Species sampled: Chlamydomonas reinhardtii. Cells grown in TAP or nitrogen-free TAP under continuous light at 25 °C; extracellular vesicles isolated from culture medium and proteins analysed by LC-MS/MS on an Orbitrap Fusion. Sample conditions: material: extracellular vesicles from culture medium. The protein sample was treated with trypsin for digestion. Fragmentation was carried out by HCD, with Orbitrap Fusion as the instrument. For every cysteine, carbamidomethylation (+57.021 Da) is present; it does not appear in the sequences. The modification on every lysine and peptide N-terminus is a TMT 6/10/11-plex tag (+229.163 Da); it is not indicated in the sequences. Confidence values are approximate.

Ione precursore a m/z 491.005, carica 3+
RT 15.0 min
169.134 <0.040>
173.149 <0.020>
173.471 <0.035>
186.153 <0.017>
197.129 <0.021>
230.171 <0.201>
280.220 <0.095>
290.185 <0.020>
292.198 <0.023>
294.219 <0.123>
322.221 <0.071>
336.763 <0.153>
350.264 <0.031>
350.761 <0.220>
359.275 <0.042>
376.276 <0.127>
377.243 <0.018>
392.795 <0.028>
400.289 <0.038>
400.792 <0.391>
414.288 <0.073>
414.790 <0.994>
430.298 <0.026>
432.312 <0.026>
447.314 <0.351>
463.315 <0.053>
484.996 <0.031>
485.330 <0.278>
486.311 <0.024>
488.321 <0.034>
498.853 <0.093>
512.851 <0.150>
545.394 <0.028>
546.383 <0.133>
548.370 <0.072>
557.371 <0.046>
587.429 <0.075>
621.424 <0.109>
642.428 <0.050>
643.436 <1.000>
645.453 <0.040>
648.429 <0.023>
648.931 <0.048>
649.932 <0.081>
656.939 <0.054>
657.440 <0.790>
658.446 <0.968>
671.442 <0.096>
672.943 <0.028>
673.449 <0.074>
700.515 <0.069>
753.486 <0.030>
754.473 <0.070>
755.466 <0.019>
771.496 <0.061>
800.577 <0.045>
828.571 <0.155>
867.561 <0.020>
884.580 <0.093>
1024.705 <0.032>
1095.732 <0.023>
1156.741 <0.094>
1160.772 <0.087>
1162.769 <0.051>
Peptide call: KLQPVAK
Certainty: 99%
Formula: C60[13C]12H126N13[15N]3O15
Share of listed intensity explained: 53%
Bond coverage: 6 of 6
Peaks accounted for:
169.13,PV-CO internal
197.13,PV internal
230.17,cleaved tag
294.22,b1++
322.22,y4++
350.76,b2++
376.28,y1+
414.79,b3++
447.31,y2+
463.32,b4++
485.33,precursor-NH3+++
512.85,b5++
546.38,y3+
548.37,b6++
587.43,b1+
643.44,y4+
700.52,b2+
754.47,y5-NH3+
771.50,y5+
800.58,a3+
828.57,b3+
867.56,y6-NH3+
884.58,y6+
1095.73,b6+